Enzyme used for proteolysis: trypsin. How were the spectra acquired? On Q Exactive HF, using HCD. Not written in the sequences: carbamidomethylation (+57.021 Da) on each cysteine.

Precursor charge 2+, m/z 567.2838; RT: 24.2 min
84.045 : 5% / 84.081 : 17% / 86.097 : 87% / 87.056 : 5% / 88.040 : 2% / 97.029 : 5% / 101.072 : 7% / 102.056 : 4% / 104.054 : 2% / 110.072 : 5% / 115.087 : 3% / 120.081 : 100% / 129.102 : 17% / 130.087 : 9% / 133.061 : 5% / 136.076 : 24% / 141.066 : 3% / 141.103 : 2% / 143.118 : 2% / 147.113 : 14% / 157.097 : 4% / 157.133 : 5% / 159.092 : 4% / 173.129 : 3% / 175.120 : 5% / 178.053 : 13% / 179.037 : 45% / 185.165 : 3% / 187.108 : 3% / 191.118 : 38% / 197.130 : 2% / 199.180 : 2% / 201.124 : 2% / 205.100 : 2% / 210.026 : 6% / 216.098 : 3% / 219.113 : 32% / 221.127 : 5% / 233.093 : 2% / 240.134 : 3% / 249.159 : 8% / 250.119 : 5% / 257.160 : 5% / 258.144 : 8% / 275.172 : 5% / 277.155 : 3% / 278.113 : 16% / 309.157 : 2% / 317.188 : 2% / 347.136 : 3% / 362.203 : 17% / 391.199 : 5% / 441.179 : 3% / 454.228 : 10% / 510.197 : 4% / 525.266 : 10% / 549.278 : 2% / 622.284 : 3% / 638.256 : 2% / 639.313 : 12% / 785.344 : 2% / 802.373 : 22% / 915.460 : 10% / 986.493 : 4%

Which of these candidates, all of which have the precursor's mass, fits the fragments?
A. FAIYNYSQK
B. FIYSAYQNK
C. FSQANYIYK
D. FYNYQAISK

The answer is A.

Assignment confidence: 0.99
Fragment matches:
84.05 immonium Q-NH3
84.08 immonium K-NH3
86.10 immonium L/I
87.06 immonium N
101.07 immonium Q
120.08 immonium F
129.10 y1-H2O
130.09 y1-NH3
136.08 immonium Y
147.11 y1
191.12 a2
216.10 int. SQ
219.11 b2
249.16 int. IY-CO
250.12 int. YN-CO
257.16 y2-H2O
258.14 y2-NH3
275.17 y2
277.16 int. IY
278.11 int. YN
362.20 y3
391.20 int. IYN
441.18 int. YNY
525.27 y4
622.28 y5-NH3
639.31 y5
785.34 y6-NH3
802.37 y6
915.46 y7
986.49 y8